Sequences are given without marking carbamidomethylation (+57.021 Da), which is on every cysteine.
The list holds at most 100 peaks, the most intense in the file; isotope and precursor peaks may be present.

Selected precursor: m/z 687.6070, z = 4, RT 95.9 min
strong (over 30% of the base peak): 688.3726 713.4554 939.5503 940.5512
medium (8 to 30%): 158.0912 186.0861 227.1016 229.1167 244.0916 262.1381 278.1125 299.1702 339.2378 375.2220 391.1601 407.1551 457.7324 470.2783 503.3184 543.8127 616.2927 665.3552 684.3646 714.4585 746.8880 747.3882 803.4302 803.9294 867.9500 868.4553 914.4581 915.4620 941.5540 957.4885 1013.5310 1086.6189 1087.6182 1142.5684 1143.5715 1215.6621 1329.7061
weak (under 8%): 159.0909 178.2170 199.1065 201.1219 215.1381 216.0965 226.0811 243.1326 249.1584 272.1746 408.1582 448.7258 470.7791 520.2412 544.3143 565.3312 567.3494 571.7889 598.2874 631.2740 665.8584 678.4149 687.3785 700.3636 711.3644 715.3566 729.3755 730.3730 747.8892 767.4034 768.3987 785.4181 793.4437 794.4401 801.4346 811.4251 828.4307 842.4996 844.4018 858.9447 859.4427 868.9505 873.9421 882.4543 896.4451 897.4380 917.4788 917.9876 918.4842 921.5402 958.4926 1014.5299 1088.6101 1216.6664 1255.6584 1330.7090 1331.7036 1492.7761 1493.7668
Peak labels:
y2 +DK 262.1381
y3 +L 375.2220
y4 +K 503.3184
y6 +PI 713.4554
y7 +E 842.4996
y8 +P 939.5503
y8 2+ 470.2783
y9 +F 1086.6189
y9 2+ 543.8127
y10 +E 1215.6621
y11 +N 1329.7061
y11 2+ 665.3552
y12 +Y 1492.7761
y12 2+ 746.8880
y13 2+ +L 803.4302
y14 2+ +E 867.9500
y15 2+ +V 917.4788
b2 +NA 186.0861
b3 +L 299.1702
b6 +KQE 684.3646
b7 +T 785.4181
b8 +E 914.4581
b8 2+ 457.7324
b9 +V 1013.5310
b10 +E 1142.5684
b10 2+ 571.7889
b11 +L 1255.6584
y8-H2O 921.5402
y14-H2O 2+ 858.9447
y14-NH3 2+ 859.4427
b7-H2O 767.4034
b8-H2O 896.4451
b8-H2O 2+ 448.7258
a2 158.0912
int(PE-CO) 199.1065
int(EV-CO) 201.1219
int(EL-CO) 215.1381
int(NE-CO) 216.0965
int(NE-H2O) 226.0811
int(PE) 227.1016
int(EV) 229.1167
int(EL) 243.1326
int(NE) 244.0916
int(YN) 278.1125
int(PIK) 339.2378
int(NEF) 391.1601
int(YNE) 407.1551
int(ELYN) 520.2412
int(PEPIK) 565.3312
int(PIKLD) 567.3494
int(PEPIKL) 678.4149
int(YNE) M+1 408.1582
y8 2+ M+1 470.7791
y9 2+ M+1 544.3143
y11 2+ M+1 665.8584
y6 M+1 714.4585
y12 2+ M+1 747.3882
y12 2+ M+2 747.8892
y13 2+ M+1 803.9294
y14 2+ M+1 868.4553
y14 2+ M+2 868.9505
b8 M+1 915.4620
y15 2+ M+1 917.9876
y15 2+ M+2 918.4842
y8 M+1 940.5512
y8 M+2 941.5540
b9 M+1 1014.5299
y9 M+1 1087.6182
b10 M+1 1143.5715
y10 M+1 1216.6664
y11 M+1 1330.7090
y11 M+2 1331.7036
y12 M+1 1493.7668
Candidate peptides:
* NALKQETEVELYNEFPEPIKLDK (confidence 99%)
Modifications: none; Precursor mass error: -2.8 ppm; Explained intensity: 80%; Bond coverage: 17 of 22; Precursor neutral mass: 2746.399 Da; Residues whose order the peaks leave open: N1-A2, K4-E6, P18-I19, D22-K23

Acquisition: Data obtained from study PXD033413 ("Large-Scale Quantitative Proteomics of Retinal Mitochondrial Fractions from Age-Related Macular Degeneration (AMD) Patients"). Sample species: Homo sapiens. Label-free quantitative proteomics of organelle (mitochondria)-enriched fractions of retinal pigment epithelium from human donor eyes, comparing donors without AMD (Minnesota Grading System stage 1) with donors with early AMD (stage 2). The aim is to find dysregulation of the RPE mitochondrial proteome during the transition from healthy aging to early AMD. Recorded for this sample: material: retinal pigment epithelium, organelle-enriched fraction; clinical group: early AMD (Minnesota Grading System stage 2). The protein sample was treated with trypsin for digestion. Measurements were performed with Orbitrap Fusion Lumos as the instrument.